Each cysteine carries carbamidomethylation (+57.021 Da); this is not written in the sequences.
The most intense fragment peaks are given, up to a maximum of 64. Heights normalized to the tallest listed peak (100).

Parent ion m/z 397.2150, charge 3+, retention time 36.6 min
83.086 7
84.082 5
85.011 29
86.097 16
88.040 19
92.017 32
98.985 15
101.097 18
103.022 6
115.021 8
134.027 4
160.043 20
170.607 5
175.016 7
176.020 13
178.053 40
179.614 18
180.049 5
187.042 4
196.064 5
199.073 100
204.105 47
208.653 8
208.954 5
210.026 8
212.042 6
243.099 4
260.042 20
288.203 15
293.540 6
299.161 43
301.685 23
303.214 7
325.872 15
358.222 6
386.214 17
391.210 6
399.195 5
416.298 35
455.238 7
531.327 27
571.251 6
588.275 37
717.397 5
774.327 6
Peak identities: 303.214 is y2 +RK, 416.298 is y3 +I, 208.653 is y3^2, 531.327 is y4 +D, 301.685 is y5^2 +A, 386.214 is b3 +(carb)-RSV, 588.275 is b5 +SD, 455.238 is b4-H2O, 571.251 is b5-NH3, 358.222 is a3, 391.210 is p-H2O^3, 84.082 is immonium K-NH3, 86.097 is immonium L/I, 88.040 is immonium D
Match: (carb)-RSVSDADIRK (medium, 75%); alternatively another sequence or form (very low, 25%)
Observed mass: 1188.623 Da

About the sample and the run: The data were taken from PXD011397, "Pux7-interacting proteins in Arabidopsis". Source species: Arabidopsis thaliana. Sample conditions: material: seedlings; medium: liquid GM medium; extract: GFP-Trap pull-down eluate. Digestion of the proteins employed trypsin. Mass spectrometer Q Exactive, fragmentation HCD.